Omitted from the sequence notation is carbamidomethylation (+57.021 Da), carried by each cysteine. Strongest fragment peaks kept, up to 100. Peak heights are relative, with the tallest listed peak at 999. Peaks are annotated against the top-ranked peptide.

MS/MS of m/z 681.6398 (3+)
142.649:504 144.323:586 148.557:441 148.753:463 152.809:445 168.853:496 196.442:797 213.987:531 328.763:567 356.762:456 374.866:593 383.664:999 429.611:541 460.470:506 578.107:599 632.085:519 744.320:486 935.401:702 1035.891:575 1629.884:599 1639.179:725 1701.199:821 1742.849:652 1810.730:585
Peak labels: 383.664 b6^2+ | 935.401 y7
Proposed sequence: DNRQHDLTQMAYYMEK
Estimated confidence: 0.60

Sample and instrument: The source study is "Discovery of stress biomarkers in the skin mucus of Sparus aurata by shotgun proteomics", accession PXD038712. The sample was taken from Sparus aurata. Skin mucus diluted, solubilised with DTT/EDTA buffer, cleaned up with a 2D clean-up kit, SP3 preparation, trypsin/LysC digestion; nanoLC C18 (50 cm) on Q Exactive, positive DDA top-10 HCD. Enzymatic digestion was performed using trypsin. Instrument = Q Exactive.